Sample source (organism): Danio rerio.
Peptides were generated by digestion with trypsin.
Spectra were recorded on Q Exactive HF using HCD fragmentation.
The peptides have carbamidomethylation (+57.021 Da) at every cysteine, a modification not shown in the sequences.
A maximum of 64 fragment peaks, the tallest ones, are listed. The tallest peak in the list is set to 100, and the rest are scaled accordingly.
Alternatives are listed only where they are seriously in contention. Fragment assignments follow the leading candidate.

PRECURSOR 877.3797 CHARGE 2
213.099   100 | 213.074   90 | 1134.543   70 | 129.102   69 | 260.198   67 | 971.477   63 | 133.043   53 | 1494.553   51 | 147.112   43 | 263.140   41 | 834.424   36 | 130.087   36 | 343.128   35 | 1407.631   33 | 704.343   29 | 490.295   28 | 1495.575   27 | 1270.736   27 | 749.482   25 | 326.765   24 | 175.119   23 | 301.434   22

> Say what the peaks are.
y(9): 1134.543
y(1)-H2O: 129.102
y(2): 260.198
y(8): 971.477
immonium C(cam): 133.043
b(12): 1494.553
y(1): 147.112
y(7): 834.424
y(1)-NH3: 130.087
y(11): 1407.631
y(11) 2+: 704.343
y(4): 490.295

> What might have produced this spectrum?
DACSWYHDQTTEIK (near certain, 99%)